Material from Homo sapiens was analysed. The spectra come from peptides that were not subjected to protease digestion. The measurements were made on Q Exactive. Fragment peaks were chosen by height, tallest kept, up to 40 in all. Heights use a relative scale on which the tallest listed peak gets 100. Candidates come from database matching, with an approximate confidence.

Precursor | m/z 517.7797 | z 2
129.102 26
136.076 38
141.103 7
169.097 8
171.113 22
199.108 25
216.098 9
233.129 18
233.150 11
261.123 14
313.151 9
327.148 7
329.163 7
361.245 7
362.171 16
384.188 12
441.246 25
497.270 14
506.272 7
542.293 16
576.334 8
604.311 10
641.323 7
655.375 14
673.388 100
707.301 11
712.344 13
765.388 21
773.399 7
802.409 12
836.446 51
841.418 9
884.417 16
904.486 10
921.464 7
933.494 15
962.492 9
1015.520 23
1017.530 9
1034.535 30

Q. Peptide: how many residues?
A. The peptide is 9 residues long.

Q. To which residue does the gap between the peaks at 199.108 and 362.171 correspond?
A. The gap is 163.063, which matches tyrosine (Y), residue mass 163.063.

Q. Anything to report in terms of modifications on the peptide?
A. The answer is no.

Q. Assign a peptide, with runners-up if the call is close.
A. TPYPSQKTL
Match confidence: 99%
Next best: none

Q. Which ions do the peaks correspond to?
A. [(136.076, "immonium Y"), (171.113, "a2"), (199.108, "b2"), (216.098, "int. SQ"), (233.129, "int. PY-CO"), (233.150, "y2"), (261.123, "int. PY"), (313.151, "int. PSQ"), (361.245, "y3"), (362.171, "b3"), (441.246, "int. PSQK"), (542.293, "int. PSQKT"), (576.334, "y5"), (655.375, "y6-H2O"), (673.388, "y6"), (802.409, "b7"), (836.446, "y7")]

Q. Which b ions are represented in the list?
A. b2, b3 and b7.